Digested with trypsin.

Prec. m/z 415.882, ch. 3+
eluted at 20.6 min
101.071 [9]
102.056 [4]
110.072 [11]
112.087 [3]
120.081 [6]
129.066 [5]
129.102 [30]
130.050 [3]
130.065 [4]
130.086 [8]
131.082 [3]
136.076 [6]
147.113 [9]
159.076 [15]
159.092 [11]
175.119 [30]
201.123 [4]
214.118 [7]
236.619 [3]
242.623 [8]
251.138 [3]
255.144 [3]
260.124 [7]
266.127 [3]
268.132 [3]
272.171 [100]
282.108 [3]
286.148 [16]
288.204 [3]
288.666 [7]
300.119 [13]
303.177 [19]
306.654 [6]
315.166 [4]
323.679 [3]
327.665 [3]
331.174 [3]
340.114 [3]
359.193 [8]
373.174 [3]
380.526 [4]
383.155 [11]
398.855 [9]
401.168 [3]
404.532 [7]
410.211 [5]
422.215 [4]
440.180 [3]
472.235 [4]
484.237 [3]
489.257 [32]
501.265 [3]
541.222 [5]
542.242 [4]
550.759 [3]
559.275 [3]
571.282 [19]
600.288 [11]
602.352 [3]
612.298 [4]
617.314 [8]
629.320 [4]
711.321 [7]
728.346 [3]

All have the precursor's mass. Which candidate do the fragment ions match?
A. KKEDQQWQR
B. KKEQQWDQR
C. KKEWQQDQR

KKEDQQWQR (A). Matched b and y ions per candidate: 11 for A, 5 for B and 5 for C.

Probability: 99%
Annotated peaks:
ion	m/z
y3	489.26
y1	175.12
b2^2+	129.10
y2	303.18
y2-NH3	286.15
immonium W	159.09
y4-NH3	600.29
immonium Q	101.07
b4-NH3^2+	242.62
y4	617.31
b5-NH3^2+	306.65
parent-NH3^3+	410.21
immonium E	102.06
b7^2+	472.24
b5	629.32
b5^2+	315.17
b5-NH3	612.30
y8^2+	559.28
b4^2+	251.14
y5-NH3	728.35
b4-NH3	484.24
b4	501.27
y8-NH3^2+	550.76
immonium R-NH3	112.09
internal-KED	373.17
y3-NH3^2+	236.62